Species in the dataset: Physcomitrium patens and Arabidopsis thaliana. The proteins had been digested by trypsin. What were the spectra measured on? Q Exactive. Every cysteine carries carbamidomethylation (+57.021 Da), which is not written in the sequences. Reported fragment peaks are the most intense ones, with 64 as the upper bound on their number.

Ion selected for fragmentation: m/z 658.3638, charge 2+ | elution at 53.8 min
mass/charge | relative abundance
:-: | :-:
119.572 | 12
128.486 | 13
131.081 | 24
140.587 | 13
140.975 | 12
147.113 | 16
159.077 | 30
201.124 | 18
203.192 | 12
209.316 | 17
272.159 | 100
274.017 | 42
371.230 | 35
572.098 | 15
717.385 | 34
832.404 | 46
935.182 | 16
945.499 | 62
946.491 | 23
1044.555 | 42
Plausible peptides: {"SALVLDADRVEK": "firm"}
Calculated mass: 1314.7143 Da
Error: -1.0 ppm
Matched intensity: 67%
Bonds covered: 6 of 11
Measured neutral mass: 1314.713 Da
Order not fixed by the main ion series: S1-A2, A7-E11
Fragment annotation:
* 147.113 = y1
* 717.385 = y6
* 832.404 = y7
* 945.499 = y8
* 1044.555 = y9
* 159.077 = b2
* 272.159 = b3
* 371.230 = b4
* 131.081 = a2